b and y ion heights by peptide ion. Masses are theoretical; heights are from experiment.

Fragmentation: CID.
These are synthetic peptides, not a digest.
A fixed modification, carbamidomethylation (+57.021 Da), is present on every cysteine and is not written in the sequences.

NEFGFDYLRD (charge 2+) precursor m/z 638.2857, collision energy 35
mz[244.093]=20 "b2+"
mz[290.146]=14 "y2+"
mz[341.164]=2 "y5++"
mz[391.161]=31 "b3+"
mz[403.230]=12 "y3+"
mz[443.209]=2 "y7++"
mz[448.183]=7 "b4+"
mz[516.743]=21 "y8++"
mz[566.293]=23 "y4+"
mz[571.767]=50 "b9++"
mz[581.264]=19 "y9++"
mz[595.251]=26 "b5+"
mz[681.320]=35 "y5+"
mz[710.278]=8 "b6+"
mz[828.389]=19 "y6+"
mz[873.341]=6 "b7+"
mz[885.410]=77 "y7+"
mz[986.425]=10 "b8+"
mz[1032.479]=100 "y8+"

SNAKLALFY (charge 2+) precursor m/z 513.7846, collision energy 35
mz[182.081]=41 "y1+"
mz[202.082]=9 "b2+"
mz[273.119]=4 "b3+"
mz[329.150]=66 "y2+"
mz[401.214]=6 "b4+"
mz[423.248]=25 "b8++"
mz[442.234]=12 "y3+"
mz[585.336]=17 "b6+"
mz[626.355]=4 "y5+"
mz[698.420]=72 "b7+"
mz[754.450]=9 "y6+"
mz[825.487]=18 "y7+"
mz[845.488]=100 "b8+"

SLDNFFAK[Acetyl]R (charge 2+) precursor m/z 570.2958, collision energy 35
mz[175.119]=8 "y1+"
mz[201.123]=11 "b2+"
mz[316.150]=9 "b3+"
mz[345.224]=20 "y2+"
mz[355.703]=1 "y5++"
mz[412.724]=6 "y6++"
mz[416.262]=48 "y3+"
mz[430.193]=10 "b4+"
mz[470.238]=21 "y7++"
mz[526.780]=3 "y8++"
mz[563.330]=100 "y4+"
mz[577.262]=12 "b5+"
mz[710.398]=29 "y5+"
mz[724.330]=11 "b6+"
mz[795.367]=5 "b7+"
mz[824.441]=21 "y6+"
mz[939.468]=58 "y7+"
mz[965.473]=13 "b8+"

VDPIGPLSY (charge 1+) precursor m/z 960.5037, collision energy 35
mz[425.239]=1 "b4+"
mz[479.250]=14 "y4+"
mz[482.261]=2 "b5+"
mz[536.271]=30 "y5+"
mz[692.398]=18 "b7+"
mz[746.408]=100 "y7+"
mz[779.430]=44 "b8+"
mz[861.435]=2 "y8+"